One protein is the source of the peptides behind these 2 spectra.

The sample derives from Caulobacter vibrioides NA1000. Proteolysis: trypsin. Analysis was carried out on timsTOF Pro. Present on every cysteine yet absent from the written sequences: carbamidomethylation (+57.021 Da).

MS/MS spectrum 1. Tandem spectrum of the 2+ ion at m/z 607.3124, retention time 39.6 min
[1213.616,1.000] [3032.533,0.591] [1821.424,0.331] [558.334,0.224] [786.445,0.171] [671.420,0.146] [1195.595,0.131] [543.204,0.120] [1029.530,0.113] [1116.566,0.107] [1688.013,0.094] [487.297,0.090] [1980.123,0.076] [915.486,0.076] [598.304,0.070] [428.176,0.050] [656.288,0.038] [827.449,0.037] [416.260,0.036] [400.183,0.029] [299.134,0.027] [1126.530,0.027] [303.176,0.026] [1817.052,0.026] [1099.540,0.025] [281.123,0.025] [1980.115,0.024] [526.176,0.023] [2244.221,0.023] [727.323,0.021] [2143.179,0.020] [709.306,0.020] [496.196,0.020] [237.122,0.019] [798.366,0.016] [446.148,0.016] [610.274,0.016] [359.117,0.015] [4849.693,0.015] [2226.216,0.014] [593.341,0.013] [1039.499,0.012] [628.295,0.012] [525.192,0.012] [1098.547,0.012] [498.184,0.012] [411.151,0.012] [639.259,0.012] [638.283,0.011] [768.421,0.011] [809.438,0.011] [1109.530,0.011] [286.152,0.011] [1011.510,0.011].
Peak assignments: {"281.123": "b3-H2O", "286.152": "y2-NH3", "299.134": "b3", "303.176": "y2", "359.117": "int NED", "400.183": "a4", "411.151": "b4-NH3", "416.260": "y3", "428.176": "b4", "446.148": "int SNED", "487.297": "y4", "525.192": "b5-H2O", "526.176": "b5-NH3", "543.204": "b5", "558.334": "y5", "598.304": "parent-H2O^2", "628.295": "a6", "638.283": "b6-H2O", "639.259": "b6-NH3", "656.288": "b6", "671.420": "y6", "709.306": "b7-H2O", "727.323": "b7", "786.445": "y7", "798.366": "b8", "915.486": "y8", "1011.510": "y9-H2O", "1029.530": "y9", "1039.499": "b10", "1098.547": "y10-H2O", "1099.540": "y10-NH3", "1116.566": "y10", "1213.616": "parent"}
Proposed peptides: {"PSNEDIAALQR": 0.99}

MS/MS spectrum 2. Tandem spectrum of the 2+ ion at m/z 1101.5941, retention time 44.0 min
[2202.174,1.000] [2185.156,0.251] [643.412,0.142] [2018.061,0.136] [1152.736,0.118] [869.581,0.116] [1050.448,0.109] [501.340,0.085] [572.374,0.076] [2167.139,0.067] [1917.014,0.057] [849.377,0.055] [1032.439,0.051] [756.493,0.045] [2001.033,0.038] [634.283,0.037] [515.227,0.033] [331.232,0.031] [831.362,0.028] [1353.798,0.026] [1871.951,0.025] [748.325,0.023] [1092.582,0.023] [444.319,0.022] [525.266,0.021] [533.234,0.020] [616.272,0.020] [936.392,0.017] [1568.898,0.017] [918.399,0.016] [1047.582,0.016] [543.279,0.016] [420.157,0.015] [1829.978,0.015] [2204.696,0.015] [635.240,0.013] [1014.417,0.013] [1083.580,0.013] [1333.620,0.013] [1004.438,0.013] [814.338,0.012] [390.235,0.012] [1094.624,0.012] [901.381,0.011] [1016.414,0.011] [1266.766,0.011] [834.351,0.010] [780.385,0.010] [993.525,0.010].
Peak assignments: {"331.232": "y3", "444.319": "y4", "501.340": "y5", "515.227": "b5-H2O", "533.234": "b5", "572.374": "y6", "616.272": "b6-H2O", "634.283": "b6", "643.412": "y7", "748.325": "b7", "756.493": "y8", "831.362": "b8-H2O", "849.377": "b8", "869.581": "y9", "918.399": "b9-H2O", "936.392": "b9", "1032.439": "b10-H2O", "1050.448": "b10", "1092.582": "parent-H2O^2", "1152.736": "y12", "1266.766": "y13", "1333.620": "b13", "1353.798": "y14", "1568.898": "y16", "1829.978": "y18", "1871.951": "b19", "1917.014": "y19", "2001.033": "y20-NH3", "2018.061": "y20", "2202.174": "parent"}
Proposed peptides: {"AITSCTNTSNPSVLIAAGLLAK": 0.99}

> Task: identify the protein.
Aconitate hydratase (acnA, A0A0H3CE29).

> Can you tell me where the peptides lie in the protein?
AITSCTNTSNPSVLIAAGLLAK (432-453), PSNEDIAALQR (590-600).

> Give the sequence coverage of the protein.
They cover 33 of 895 residues (4%).